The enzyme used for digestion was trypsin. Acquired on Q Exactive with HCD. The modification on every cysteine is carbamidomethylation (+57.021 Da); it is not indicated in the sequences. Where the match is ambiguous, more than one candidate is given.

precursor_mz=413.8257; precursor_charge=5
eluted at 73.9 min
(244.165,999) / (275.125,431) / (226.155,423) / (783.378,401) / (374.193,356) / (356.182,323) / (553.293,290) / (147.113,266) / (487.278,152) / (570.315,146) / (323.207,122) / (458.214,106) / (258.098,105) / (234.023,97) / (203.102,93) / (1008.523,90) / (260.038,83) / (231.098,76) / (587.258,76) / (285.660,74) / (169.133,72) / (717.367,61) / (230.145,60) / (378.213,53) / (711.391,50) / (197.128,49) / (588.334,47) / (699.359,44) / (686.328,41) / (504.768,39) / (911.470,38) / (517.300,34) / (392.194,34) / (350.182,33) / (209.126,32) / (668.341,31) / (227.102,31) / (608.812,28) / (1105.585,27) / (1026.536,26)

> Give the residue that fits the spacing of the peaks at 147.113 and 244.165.
The gap amounts to 97.052; the matching residue is proline (P) at residue mass 97.053.

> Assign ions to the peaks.
147.113 = y1, 169.133 = internal-PV-CO, 197.128 = internal-PV, 203.102 = internal-TE-CO, 226.155 = y2-H2O, 227.102 = internal-EP, 231.098 = internal-TE, 244.165 = y2, 275.125 = b2, 285.660 = b5-H2O^2, 323.207 = internal-PPK, 350.182 = b6-H2O^2, 356.182 = b3-H2O, 374.193 = b3, 458.214 = internal-WRD, 487.278 = b4, 504.768 = y8-H2O^2, 570.315 = b5-H2O, 587.258 = internal-EWRD, 699.359 = b6-H2O, 717.367 = b6, 783.378 = internal-PVEWRD, 911.470 = b8, 1008.523 = y8-H2O, 1026.536 = y8

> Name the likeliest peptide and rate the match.
HHVLTEPPKPVEWRDPK (0.99)

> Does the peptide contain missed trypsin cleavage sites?
1 left uncut: after R14.

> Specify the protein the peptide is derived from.
Chromosome passenger complex (CPC) protein INCENP N terminal (LtaPh_3539500, A0A640KUY9, Leishmania tarentolae), residues 26 to 42.

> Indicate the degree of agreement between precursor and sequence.
The computed m/z is 413.8254; the error is therefore +0.8 ppm.

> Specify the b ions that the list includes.
b2, b3, b4, b6 and b8.